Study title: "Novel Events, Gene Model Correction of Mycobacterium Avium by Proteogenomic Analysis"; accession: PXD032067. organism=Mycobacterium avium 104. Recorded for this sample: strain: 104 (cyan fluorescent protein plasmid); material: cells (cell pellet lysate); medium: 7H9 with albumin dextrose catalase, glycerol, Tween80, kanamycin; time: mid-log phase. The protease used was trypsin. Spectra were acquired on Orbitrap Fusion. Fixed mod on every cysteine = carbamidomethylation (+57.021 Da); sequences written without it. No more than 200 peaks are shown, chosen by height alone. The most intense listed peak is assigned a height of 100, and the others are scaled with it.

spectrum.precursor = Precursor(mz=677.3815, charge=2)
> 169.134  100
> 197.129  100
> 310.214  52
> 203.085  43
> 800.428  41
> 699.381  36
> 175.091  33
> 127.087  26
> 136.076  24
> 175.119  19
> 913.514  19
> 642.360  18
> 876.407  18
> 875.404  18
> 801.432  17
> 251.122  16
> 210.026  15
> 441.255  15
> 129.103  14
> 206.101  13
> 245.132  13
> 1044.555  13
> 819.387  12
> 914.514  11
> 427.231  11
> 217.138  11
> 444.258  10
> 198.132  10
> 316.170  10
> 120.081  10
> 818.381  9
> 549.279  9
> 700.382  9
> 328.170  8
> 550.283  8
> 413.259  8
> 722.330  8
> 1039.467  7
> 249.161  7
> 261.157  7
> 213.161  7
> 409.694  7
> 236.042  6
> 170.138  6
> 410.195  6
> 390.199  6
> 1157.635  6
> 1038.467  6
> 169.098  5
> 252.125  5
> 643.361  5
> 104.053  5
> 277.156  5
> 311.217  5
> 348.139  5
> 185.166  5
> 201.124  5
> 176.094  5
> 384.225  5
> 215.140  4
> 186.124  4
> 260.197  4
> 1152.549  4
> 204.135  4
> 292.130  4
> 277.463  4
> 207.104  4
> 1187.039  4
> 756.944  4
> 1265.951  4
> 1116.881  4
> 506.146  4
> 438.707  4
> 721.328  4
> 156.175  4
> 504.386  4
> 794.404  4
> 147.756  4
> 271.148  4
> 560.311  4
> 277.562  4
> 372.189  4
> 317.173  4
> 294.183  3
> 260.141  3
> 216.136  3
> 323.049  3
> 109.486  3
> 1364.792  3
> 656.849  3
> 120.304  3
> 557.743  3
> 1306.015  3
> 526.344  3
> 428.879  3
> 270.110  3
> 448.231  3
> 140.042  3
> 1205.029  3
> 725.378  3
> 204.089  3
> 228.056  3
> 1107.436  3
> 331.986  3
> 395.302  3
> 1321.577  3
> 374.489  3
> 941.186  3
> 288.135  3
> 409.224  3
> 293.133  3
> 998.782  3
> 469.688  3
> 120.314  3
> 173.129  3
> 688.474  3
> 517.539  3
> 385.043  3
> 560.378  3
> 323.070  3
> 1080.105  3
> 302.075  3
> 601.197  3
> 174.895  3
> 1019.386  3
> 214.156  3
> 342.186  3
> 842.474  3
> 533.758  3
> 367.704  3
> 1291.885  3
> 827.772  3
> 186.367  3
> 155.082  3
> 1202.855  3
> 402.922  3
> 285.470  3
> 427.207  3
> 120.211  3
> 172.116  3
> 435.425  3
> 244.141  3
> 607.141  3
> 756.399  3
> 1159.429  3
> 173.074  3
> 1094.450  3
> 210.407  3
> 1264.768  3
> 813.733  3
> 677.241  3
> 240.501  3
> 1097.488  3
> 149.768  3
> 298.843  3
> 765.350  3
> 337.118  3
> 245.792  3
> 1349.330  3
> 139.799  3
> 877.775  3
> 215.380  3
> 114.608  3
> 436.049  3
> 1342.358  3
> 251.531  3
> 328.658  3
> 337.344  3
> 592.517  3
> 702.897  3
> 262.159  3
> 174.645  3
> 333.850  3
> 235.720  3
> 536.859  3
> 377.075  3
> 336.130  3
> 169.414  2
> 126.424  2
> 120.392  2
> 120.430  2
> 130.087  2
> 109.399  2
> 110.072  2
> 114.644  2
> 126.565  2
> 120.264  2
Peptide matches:
- PVIMLTGPTPATR 0.99
Chemical formula: C60H104N16O17S | Calculated monoisotopic mass: 1352.7486 Da | Intensity explained: 44% | Neutral mass: 1352.748 Da | Cleavage: one end was not made by the enzyme | Order taken from the database: P1-V2, P8-T9, P10-T12
What each peak is: a2 at 169.13, b2 at 197.13, b3 at 310.21, y8 at 800.43, y7 at 699.38, int GP-CO at 127.09, y1 at 175.12, y9 at 913.51, y6 at 642.36, y8 M+1 at 801.43, b4 at 441.26, int IM at 245.13, y10 at 1044.56, y9 M+1 at 914.51, y4-NH3 at 427.23, int IM-CO at 217.14, y4 at 444.26, b2 M+1 at 198.13, y7 M+1 at 700.38, a4 at 413.26, int VI at 213.16, a2 M+1 at 170.14, y11 at 1157.64, int PA at 169.10, y6 M+1 at 643.36, imm(M) at 104.05, b3 M+1 at 311.22, int VI-CO at 185.17, int LT at 215.14, int GP at 155.08